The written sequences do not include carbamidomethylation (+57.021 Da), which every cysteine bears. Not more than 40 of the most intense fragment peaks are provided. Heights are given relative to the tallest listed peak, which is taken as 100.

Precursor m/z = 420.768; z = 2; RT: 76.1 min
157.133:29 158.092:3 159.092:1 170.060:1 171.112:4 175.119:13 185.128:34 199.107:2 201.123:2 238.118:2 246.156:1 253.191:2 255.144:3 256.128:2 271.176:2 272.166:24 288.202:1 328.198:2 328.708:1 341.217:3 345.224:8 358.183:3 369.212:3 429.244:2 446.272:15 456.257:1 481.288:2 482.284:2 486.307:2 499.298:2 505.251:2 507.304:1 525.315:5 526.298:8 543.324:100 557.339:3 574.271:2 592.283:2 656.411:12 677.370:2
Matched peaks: 543.324 y5, 185.128 b2, 157.133 a2, 272.166 y5++, 446.272 y4, 175.119 y1, 656.411 y6, 345.224 y3, 526.298 y5-NH3, 525.315 y5-H2O, 171.112 int(GL), 158.092 y1-NH3, 369.212 int(IPTG), 328.198 y3-NH3, 256.128 int(PTG), 199.107 int(PT), 429.244 y4-NH3, 238.118 int(PTG-H2O), 271.176 y2-NH3, 328.708 y6++, 288.202 y2
Match: ALIPTGLR, 99%
Formula: C38H69N11O10
Calculated mass: 839.5229 Da
Matched intensity: 88%
Bonds covered: 6 of 7
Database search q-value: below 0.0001
Source protein: Deoxyuridine 5'-triphosphate nucleotidohydrolase (dut, Q5LWD3)
Residues: 49-56
Taxon: Ruegeria pomeroyi
Precursor neutral mass: 839.521 Da
Stretches of unproven order: A1-L2

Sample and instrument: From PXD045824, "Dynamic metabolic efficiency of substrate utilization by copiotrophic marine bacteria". The study covers Alteromonas macleodii and Ruegeria pomeroyi DSS-3. Sample conditions: strain: DSS-3; material: cells; medium: acetate. Peptides were generated by digestion with trypsin. The mass spectrometer used for acquisition was Orbitrap Fusion.